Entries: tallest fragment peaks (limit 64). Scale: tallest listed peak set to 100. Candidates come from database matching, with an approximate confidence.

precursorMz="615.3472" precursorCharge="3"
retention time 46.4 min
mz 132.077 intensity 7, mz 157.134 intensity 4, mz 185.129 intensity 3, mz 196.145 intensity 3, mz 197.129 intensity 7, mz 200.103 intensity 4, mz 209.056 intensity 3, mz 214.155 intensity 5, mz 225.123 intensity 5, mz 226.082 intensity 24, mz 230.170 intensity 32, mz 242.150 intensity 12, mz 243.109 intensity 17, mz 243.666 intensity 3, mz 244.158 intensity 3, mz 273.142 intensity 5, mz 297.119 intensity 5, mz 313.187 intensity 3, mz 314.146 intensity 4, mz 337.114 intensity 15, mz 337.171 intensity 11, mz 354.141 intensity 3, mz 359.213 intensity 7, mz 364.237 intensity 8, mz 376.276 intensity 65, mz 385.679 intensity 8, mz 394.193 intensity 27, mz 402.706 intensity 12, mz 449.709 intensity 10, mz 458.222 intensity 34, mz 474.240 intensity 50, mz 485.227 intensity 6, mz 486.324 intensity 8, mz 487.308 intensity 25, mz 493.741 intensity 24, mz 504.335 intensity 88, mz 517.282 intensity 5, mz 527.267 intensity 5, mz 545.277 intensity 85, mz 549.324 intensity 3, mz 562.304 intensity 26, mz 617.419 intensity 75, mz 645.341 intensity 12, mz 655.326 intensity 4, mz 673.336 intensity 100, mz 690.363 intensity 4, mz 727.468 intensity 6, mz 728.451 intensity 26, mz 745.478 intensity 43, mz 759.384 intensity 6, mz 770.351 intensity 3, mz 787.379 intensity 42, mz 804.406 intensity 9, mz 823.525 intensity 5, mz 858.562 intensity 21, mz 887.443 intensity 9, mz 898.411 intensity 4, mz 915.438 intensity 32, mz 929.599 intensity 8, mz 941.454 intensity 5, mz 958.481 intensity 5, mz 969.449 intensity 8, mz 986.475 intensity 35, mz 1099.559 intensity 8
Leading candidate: (+229.16)-EDAQNQALQLQK(+229.16) (confidence 99%)
Formula: C73[13C]8H136N20[15N]2O26; Calculated monoisotopic mass: 1843.0205 Da; Matched intensity: 76%; Bond coverage: 11 of 11; From protein: Restin homolog (CLIP-190, Q9VJE5); Protein positions: 392-403; Observed mass: 1843.020 Da
Peaks accounted for:
- y1, 376.276
- y2, 504.335
- y3, 617.419
- y4, 745.478
- y5, 858.562
- y6, 929.599
- b1, 359.213
- b2, 474.240
- b3, 545.277
- b4, 673.336
- b5, 787.379
- b6, 915.438
- b7, 986.475
- b8, 1099.559
- y2-H2O, 486.324
- y2-NH3, 487.308
- y2-NH3^2, 244.158
- y4-H2O, 727.468
- y4-NH3, 728.451
- b3-H2O, 527.267
- b4-H2O, 655.326
- b5-NH3, 770.351
- b6-NH3, 898.411
- b7-NH3, 969.449
- a3, 517.282
- a4, 645.341
- a5, 759.384
- a6, 887.443
- a7, 958.481
- AL-CO internal, 157.134
- AL internal, 185.129
- AQ internal, 200.103
- LQ-CO internal, 214.155
- LQ internal, 242.150
- QN internal, 243.109
- QAL internal, 313.187
- AQN internal, 314.146
- intact tag, 230.170

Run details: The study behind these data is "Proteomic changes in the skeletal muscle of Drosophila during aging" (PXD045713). The sample is from Drosophila melanogaster. Recorded for this sample: run type: fraction series; strain: w1118; material: thorax (skeletal muscle), male; mixed conditions: age 1 week and 8 weeks; fraction: 9. The protease here was trypsin. MS instrument: Orbitrap Fusion | fragmentation: HCD.